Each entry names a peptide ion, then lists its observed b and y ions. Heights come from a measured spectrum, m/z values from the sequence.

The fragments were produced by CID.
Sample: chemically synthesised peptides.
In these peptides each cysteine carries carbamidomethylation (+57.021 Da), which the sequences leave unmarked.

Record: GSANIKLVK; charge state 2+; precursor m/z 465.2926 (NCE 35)
• 145.06|4 b2
• 147.11|29 y1
• 244.18|4 y4++
• 246.18|16 y2
• 286.16|2 b6++
• 300.73|8 y5++
• 357.75|29 y6++
• 359.27|20 y3
• 392.24|22 b8++
• 393.27|71 y7++
• 436.78|43 y8++
• 443.22|37 b5
• 487.36|29 y4
• 571.32|10 b6
• 600.44|27 y5
• 684.40|27 b7
• 714.49|27 y6
• 783.47|100 b8
• 785.52|16 y7

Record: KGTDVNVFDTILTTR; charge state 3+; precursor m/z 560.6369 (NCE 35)
• 276.17|6 y2
• 302.19|2 y5++
• 352.72|2 y6++
• 357.69|4 b7++
• 377.21|28 y3
• 410.23|1 y7++
• 431.23|4 b8++
• 483.77|2 y8++
• 488.74|3 b9++
• 490.30|100 y4
• 501.27|1 b5
• 539.26|15 b10++
• 595.81|81 b11++
• 603.38|5 y5
• 615.31|6 b6
• 652.35|27 b12++
• 702.87|13 b13++
• 704.43|4 y6
• 714.38|14 b7
• 753.40|1 b14++
• 819.46|6 y7
• 861.45|3 b8
• 966.53|1 y8
• 976.47|2 b9
• 1077.52|9 b10
• 1190.61|1 b11

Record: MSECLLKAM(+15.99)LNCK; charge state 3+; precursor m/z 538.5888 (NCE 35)
• 219.08|4 b2
• 376.68|2 y6++
• 421.19|2 y3
• 440.72|12 y7++
• 497.26|11 y8++
• 508.15|2 b4
• 534.27|2 y4
• 553.81|13 y9++
• 621.24|2 b5
• 633.82|12 y10++
• 681.31|1 y5
• 698.34|52 y11++
• 734.32|6 b6
• 741.86|100 y12++
• 752.34|4 y6

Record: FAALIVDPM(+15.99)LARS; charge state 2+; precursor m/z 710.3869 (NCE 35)
• 219.11|4 b2
• 262.15|4 y2
• 290.15|13 b3
• 333.19|3 y3
• 403.23|25 b4
• 446.27|3 y4
• 509.27|2 y9++
• 516.32|37 b5
• 565.82|3 y10++
• 593.31|2 y5
• 601.33|8 y11++
• 615.39|29 b6
• 657.87|22 b12++
• 690.36|38 y6
• 730.41|11 b7
• 805.39|53 y7
• 904.46|100 y8
• 974.50|2 b9
• 1017.54|39 y9
• 1087.59|3 b10
• 1130.62|7 y10
• 1158.62|6 b11
• 1201.66|4 y11

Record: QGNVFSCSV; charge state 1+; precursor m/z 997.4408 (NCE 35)
• 365.15|8 y3
• 399.20|2 b4
• 452.18|10 y4
• 546.27|22 b5
• 599.25|76 y5
• 633.30|21 b6
• 698.32|25 y6
• 793.33|30 b7
• 812.36|8 y7
• 869.38|5 y8
• 880.36|100 b8

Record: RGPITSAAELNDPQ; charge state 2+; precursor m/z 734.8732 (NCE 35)
• 244.13|39 y2
• 359.16|13 y3
• 424.27|11 b4
• 473.20|7 y4
• 525.31|4 b5
• 586.28|13 y5
• 612.35|4 b6
• 613.31|6 b12++
• 661.84|11 b13++
• 683.38|20 b7
• 715.33|10 y6
• 754.42|20 b8
• 786.36|11 y7
• 857.40|2 y8
• 883.46|25 b9
• 944.43|3 y9
• 996.55|23 b10
• 1045.48|11 y10
• 1110.59|28 b11
• 1225.62|100 b12
• 1255.62|1 y12
• 1322.67|1 b13

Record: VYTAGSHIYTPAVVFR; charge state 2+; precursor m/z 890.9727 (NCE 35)
• 322.19|2 y2
• 364.19|1 b3
• 421.26|4 y3
• 520.32|4 y4
• 547.27|3 b10++
• 591.36|2 y5
• 601.84|7 y10++
• 631.31|1 b12++
• 645.35|2 y11++
• 673.86|5 y12++
• 680.85|3 b13++
• 688.41|40 y6
• 709.38|11 y13++
• 716.34|17 b7
• 730.38|3 b14++
• 759.91|27 y14++
• 789.46|27 y7
• 803.92|1 b15++
• 829.42|40 b8
• 841.44|10 y15++
• 952.53|100 y8
• 992.48|14 b9
• 1065.61|44 y9
• 1093.53|13 b10
• 1202.67|26 y10
• 1261.62|2 b12
• 1289.70|7 y11
• 1346.72|11 y12
• 1360.69|6 b13
• 1417.76|3 y13
• 1459.76|3 b14
• 1518.81|3 y14
• 1606.83|3 b15

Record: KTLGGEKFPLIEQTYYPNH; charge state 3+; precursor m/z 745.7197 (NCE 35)
• 230.15|2 b2
• 270.12|4 y2
• 343.23|3 b3
• 357.71|3 b7++
• 367.17|48 y3
• 400.26|2 b4
• 431.25|2 b8++
• 457.28|2 b5
• 461.71|1 y7++
• 479.77|3 b9++
• 526.23|1 y8++
• 530.24|41 y4
• 536.31|21 b10++
• 582.77|4 y9++
• 586.32|12 b6
• 592.86|30 b11++
• 639.31|4 y10++
• 657.38|19 b12++
• 687.84|23 y11++
• 693.30|41 y5
• 714.41|12 b7
• 721.41|21 b13++
• 761.37|6 y12++
• 771.93|38 b14++
• 794.35|45 y6
• 825.42|6 y13++
• 853.46|47 b15++
• 861.48|19 b8
• 889.94|2 y14++
• 918.45|8 y15++
• 922.41|23 y7
• 934.99|86 b16++
• 946.96|23 y16++
• 958.54|3 b9
• 983.52|4 b17++
• 1003.50|47 y17++
• 1040.54|52 b18++
• 1051.45|38 y8
• 1054.03|100 y18++
• 1071.62|10 b10
• 1164.53|13 y9
• 1184.70|16 b11
• 1277.62|2 y10
• 1313.75|8 b12
• 1374.67|8 y11
• 1521.74|1 y12

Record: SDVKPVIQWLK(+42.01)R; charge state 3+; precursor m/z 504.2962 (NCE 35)
• 175.12|7 y1
• 203.07|22 b2
• 229.66|5 y3++
• 302.13|6 b3
• 322.70|16 y4++
• 345.22|26 y2
• 370.22|12 b7++
• 386.73|35 y5++
• 430.23|4 b4
• 434.25|80 b8++
• 443.27|7 y6++
• 458.31|45 y3
• 492.80|9 y7++
• 527.28|24 b5
• 541.33|3 y8++
• 583.83|18 b10++
• 605.38|25 y9++
• 626.35|28 b6
• 644.39|100 y4
• 654.91|58 y10++
• 668.88|14 b11++
• 712.42|4 y11++
• 739.43|44 b7
• 772.45|14 y5
• 867.49|19 b8
• 1053.57|3 b9

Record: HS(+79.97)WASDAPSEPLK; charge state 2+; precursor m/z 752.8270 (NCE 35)
• 260.20|2 y2
• 305.06|14 b2
• 357.25|42 y3
• 466.67|2 b8++
• 486.29|5 y4
• 491.14|8 b3
• 510.18|1 b9++
• 562.18|26 b4
• 573.32|7 y5
• 574.71|2 b10++
• 600.80|2 y11++
• 623.23|3 b11++
• 649.21|11 b5
• 670.38|74 y6
• 679.77|4 b12++
• 684.30|4 y12++
• 741.41|100 y7
• 764.24|38 b6
• 835.28|38 b7
• 856.44|22 y8
• 932.33|3 b8
• 943.47|42 y9
• 1014.51|41 y10
• 1019.36|2 b9
• 1148.40|25 b10
• 1200.59|42 y11
• 1245.46|2 b11
• 1358.54|8 b12
• 1367.59|9 y12